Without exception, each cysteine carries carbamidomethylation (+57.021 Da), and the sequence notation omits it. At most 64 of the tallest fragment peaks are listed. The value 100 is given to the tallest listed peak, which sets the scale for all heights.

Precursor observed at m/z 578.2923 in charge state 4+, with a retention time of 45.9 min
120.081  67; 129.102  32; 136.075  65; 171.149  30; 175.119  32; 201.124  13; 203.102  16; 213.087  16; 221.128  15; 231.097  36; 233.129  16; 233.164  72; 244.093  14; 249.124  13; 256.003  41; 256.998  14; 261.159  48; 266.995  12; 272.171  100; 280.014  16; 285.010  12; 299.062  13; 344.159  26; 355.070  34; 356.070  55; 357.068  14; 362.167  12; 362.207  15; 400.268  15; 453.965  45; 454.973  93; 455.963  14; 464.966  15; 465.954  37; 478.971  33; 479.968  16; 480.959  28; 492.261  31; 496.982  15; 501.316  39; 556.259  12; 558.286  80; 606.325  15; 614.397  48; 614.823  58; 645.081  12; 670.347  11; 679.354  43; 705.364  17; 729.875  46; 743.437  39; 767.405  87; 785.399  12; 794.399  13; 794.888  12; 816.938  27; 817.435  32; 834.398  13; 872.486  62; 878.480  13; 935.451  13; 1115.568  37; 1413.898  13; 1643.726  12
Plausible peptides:
* LFTPYTETEINEEELTKPR 99%
Mods: none | Theoretical neutral mass: 2309.1427 Da | Cleavages seen: 14 of 18 | Protein: Rab proteins geranylgeranyltransferase component A 2 (CHML, P26374) | Protein positions: 529-547 | Protein's organism: Homo sapiens
Peak assignments:
120.081  67 (immonium F); 129.102  32 (n/a); 136.075  65 (immonium Y); 171.149  30 (n/a); 175.119  32 (y_1); 201.124  13 (n/a); 203.102  16 (internal TE-CO); 213.087  16 (internal TE-H2O); 221.128  15 (internal FT-CO); 231.097  36 (internal TE); 233.129  16 (n/a); 233.164  72 (a_2); 244.093  14 (internal NE); 249.124  13 (internal FT); 256.003  41 (n/a); 256.998  14 (n/a); 261.159  48 (b_2); 266.995  12 (n/a); 272.171  100 (y_2); 280.014  16 (n/a); 285.010  12 (n/a); 299.062  13 (n/a); 344.159  26 (n/a); 355.070  34 (n/a); 356.070  55 (n/a); 357.068  14 (n/a); 362.167  12 (n/a); 362.207  15 (b_3); 400.268  15 (y_3); 453.965  45 (n/a); 454.973  93 (n/a); 455.963  14 (n/a); 464.966  15 (n/a); 465.954  37 (n/a); 478.971  33 (n/a); 479.968  16 (n/a); 480.959  28 (n/a); 492.261  31 (y_8-H2O 2+); 496.982  15 (n/a); 501.316  39 (y_4); 556.259  12 (n/a); 558.286  80 (y_9 2+); 606.325  15 (y_10-NH3 2+); 614.397  48 (y_5); 614.823  58 (y_10 2+); 645.081  12 (n/a); 670.347  11 (y_11-H2O 2+); 679.354  43 (y_11 2+); 705.364  17 (b_6-H2O); 729.875  46 (y_12 2+); 743.437  39 (y_6); 767.405  87 (n/a); 785.399  12 (y_13-H2O 2+); 794.399  13 (y_13 2+); 794.888  12 (n/a); 816.938  27 (n/a); 817.435  32 (n/a); 834.398  13 (b_7-H2O); 872.486  62 (y_7); 878.480  13 (n/a); 935.451  13 (b_8-H2O); 1115.568  37 (y_9); 1413.898  13 (n/a); 1643.726  12 (n/a)

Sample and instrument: The origin of the sample is Homo sapiens. The digest was prepared with trypsin. Fragmentation: HCD.